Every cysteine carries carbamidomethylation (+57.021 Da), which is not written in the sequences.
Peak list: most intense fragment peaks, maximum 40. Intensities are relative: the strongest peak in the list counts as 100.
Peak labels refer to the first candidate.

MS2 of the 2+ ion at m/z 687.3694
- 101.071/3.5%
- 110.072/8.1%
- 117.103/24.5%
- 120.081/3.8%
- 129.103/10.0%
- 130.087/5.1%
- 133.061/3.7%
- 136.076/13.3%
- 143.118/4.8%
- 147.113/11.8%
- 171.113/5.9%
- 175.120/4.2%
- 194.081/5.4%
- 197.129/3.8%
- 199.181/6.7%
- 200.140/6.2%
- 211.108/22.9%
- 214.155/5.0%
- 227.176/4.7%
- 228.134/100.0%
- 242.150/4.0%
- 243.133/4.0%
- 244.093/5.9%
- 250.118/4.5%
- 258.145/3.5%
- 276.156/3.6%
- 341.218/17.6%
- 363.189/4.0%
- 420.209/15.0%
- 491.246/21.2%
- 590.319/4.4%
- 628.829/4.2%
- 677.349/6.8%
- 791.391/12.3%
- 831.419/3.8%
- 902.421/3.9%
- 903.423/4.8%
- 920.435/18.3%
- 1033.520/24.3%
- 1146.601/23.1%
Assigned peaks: 147.113 [y1] | 276.156 [y2] | 363.189 [y3] | 420.209 [y4] | 491.246 [y5] | 590.319 [y6] | 677.349 [y7] | 791.391 [y8] | 920.435 [y9] | 1033.520 [y10] | 1146.601 [y11] | 228.134 [b2] | 341.218 [b3] | 129.103 [y1-H2O] | 130.087 [y1-NH3] | 258.145 [y2-H2O] | 902.421 [y9-H2O] | 628.829 [y12-H2O 2+] | 211.108 [b2-NH3] | 200.140 [a2] | 143.118 [VA-CO internal] | 171.113 [VA internal] | 199.181 [IL-CO internal] | 214.155 [QI-CO internal] | 227.176 [IL internal] | 242.150 [QI internal] | 243.133 [LE internal] | 244.093 [EN internal] | 101.071 [immonium Q]
Plausible peptides:
#1 VQILENSVAGSEK	0.99
Molecular formula: C58H100N16O22
Calculated mass: 1372.7198 Da
Intensity explained: 82%
Cleavages seen: 11 of 12
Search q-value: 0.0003
Protein match: Uncharacterized helicase C28H8.3 (C28H8.3, Q09475)
Taxon: Caenorhabditis elegans
Measured neutral mass: 1372.724 Da

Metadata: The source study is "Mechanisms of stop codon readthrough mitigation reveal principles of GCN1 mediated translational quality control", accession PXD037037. The study covers Caenorhabditis elegans and Homo sapiens. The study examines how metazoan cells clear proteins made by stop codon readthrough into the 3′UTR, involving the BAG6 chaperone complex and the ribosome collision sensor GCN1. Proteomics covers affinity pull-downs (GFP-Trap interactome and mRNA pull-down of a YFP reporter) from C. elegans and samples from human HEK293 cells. Digestion of the proteins employed trypsin. How were the spectra acquired? On Q Exactive HF, using HCD.